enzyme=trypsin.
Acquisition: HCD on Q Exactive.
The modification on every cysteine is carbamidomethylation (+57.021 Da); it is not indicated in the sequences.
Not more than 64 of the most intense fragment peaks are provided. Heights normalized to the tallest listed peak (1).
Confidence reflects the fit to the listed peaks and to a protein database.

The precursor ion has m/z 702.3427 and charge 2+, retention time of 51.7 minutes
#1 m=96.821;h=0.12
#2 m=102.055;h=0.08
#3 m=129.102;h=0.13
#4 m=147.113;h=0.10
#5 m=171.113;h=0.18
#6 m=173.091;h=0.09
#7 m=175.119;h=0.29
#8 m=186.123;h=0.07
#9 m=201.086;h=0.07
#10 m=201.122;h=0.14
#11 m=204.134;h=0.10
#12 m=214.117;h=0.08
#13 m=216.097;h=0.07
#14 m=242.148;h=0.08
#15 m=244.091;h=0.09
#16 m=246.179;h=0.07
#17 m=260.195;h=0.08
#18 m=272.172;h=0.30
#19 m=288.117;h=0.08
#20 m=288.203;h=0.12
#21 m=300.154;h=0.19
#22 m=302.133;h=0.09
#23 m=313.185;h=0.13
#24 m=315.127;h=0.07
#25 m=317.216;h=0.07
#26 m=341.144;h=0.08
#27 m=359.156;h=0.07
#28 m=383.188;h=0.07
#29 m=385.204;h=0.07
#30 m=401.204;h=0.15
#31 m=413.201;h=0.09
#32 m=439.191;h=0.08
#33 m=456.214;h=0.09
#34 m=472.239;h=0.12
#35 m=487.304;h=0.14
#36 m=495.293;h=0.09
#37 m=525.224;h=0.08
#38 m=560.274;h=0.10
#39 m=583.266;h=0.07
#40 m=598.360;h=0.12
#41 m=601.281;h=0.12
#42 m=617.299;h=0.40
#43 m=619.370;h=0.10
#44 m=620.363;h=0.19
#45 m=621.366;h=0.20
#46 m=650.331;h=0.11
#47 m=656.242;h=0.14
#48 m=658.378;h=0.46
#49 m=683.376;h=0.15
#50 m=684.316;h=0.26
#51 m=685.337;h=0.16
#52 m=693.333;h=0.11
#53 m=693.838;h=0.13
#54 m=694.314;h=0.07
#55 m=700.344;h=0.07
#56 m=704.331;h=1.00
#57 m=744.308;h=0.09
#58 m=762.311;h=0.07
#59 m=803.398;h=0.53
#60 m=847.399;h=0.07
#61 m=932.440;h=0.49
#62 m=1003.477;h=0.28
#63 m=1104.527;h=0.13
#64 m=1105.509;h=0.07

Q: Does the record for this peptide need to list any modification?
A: The answer is no.

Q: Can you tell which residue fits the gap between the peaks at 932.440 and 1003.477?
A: The spacing comes out at 71.037. That corresponds to alanine (A), residue mass 71.037.

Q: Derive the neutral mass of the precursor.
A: 1402.671 Da, where the mass equals 2 times (m/z − 1.00728).

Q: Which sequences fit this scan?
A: LGETAEVSGGGGGGGAK
Probability correct: 98%

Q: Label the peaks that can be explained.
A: y10 704.331 | y11 803.398 | y12 932.440 | y9 617.299 | y13 1003.477 | b3 300.154 | b2 171.113 | b4 401.204 | y2-NH3 201.122 | precursor-H2O++ M+1 693.838 | y14 1104.527 | y1-H2O 129.102 | b6 601.281 | b5 472.239 | precursor-H2O++ 693.333 | y1 147.113 | y8 560.274 | internal-TA 173.091 | internal-ETA 302.133 | immonium E 102.055 | internal-GET 288.117 | b6-H2O 583.266 | b7 700.344 | b4-H2O 383.188 | internal-GETA 359.156 | internal-AE 201.086

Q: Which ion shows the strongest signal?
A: The annotation at m/z 704.331 is y10, which stands for the last 10 residues (SGGGGGGGAK), charge 1+.